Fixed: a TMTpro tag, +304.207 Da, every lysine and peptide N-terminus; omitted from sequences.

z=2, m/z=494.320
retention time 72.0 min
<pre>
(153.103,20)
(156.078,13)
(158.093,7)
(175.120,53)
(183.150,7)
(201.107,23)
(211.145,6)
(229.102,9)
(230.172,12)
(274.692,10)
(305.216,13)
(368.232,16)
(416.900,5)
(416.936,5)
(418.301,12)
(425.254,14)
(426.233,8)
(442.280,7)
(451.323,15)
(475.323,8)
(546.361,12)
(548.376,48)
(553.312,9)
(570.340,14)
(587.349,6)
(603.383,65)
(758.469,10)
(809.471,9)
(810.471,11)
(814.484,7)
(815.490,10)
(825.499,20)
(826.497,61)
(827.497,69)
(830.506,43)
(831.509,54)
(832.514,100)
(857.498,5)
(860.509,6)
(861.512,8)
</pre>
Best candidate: LGAGPLR
Assignment confidence: 0.98
Alternative assignments: nothing close
Modified residues: only the fixed ones | Chemical formula: C38[13C]7H79N11[15N]2O11 | Theoretical neutral mass: 986.6198 Da | Share of listed intensity explained: 28% | Cleavages seen: 5 of 6 | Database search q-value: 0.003 | Species: Mus musculus | Order taken from the database: P5-L6
Peak labels:
y1: 175.120
y4: 442.280
y6: 570.340
b1: 418.301
b2: 475.323
b3: 546.361
b4: 603.383
y1-17: 158.093
y3-17: 368.232
y4-17: 425.254
y6-17: 553.312
tag ion: 305.216

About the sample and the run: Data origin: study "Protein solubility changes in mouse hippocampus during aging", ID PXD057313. The sample was prepared from Mus musculus. Sample details: run type: fraction series; material: hippocampus; fraction: 1. Digestion was done with trypsin. Instrument: Orbitrap Exploris 480; fragmentation: HCD.